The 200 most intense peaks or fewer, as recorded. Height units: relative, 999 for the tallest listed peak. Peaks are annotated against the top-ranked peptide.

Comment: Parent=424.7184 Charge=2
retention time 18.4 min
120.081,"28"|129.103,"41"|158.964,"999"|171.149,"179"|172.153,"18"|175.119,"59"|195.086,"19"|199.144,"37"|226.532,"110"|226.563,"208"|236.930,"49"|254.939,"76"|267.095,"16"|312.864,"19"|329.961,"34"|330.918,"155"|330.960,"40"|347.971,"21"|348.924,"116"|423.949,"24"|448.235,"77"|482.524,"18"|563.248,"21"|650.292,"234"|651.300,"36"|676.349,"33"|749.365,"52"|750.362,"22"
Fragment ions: 175.12 (y1), 448.24 (y3), 650.29 (y5), 749.37 (y6), 199.14 (b2), 171.15 (a2), 172.15 (a2 13C), 651.30 (y5 13C), 750.36 (y6 13C)
Peptide call: VVSDLC[Carbamidomethyl]R - high, 90%
Calculated mass: 847.4222 Da | Intensity explained: 26% | Backbone bonds with an ion: 4 of 6 | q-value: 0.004 | Order not shown by the fragments: S3-D4, L5-C6

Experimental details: Sample from Fomitopsis pinicola. Enzymatic digestion was performed using trypsin. Which instrument? Orbitrap Exploris 480.